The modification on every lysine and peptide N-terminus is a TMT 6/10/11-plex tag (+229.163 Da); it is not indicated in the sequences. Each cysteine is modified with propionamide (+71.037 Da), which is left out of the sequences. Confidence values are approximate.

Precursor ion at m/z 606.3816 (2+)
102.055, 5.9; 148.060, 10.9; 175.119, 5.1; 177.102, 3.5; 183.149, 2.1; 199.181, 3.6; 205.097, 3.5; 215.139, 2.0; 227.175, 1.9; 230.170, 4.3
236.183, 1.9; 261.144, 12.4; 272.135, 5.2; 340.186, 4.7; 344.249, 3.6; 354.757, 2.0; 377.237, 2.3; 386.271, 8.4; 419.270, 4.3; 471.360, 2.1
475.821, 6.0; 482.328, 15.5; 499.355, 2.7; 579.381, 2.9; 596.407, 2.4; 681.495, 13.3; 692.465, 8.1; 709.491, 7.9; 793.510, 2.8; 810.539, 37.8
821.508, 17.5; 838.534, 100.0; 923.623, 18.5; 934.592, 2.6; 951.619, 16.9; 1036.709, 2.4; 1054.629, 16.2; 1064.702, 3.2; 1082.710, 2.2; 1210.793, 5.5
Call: RLPLEILE (prob. 0.99)
Modified residues: only the fixed ones; Calculated monoisotopic mass: 1210.7488 Da; Error: -0.1 ppm; Share of listed intensity explained: 82%; Bond coverage: 7 of 7; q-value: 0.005; Precursor neutral mass: 1210.749 Da; Peptide ends: one end was not made by the enzyme
Assigned peaks: immonium E at 102.055, y1 at 148.060, internal-IL-CO at 199.181, internal-IL at 227.175, cleaved tag at 230.170, y2 at 261.144, internal-PLE at 340.186, b1 at 386.271, a2 at 471.360, b2-NH3 at 482.328, b2 at 499.355, b3-NH3 at 579.381, b3 at 596.407, a4 at 681.495, b4-NH3 at 692.465, b4 at 709.491, a5 at 810.539, b5-NH3 at 821.508, b5 at 838.534, a6 at 923.623, b6-NH3 at 934.592, b6 at 951.619, a7 at 1036.709, b7 at 1064.702

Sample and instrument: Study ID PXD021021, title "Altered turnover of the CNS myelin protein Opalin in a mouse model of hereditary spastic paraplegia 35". The sample is from Mus musculus. Conditions of this sample: material: brain myelin; mixed conditions: wild type and FA2H knockout at 6, 13 and 17 months. Enzyme used for proteolysis: trypsin. Instrument for these spectra: LTQ Orbitrap Velos. Where isotope peaks gave a fragment's charge, it was converted to its singly charged m/z.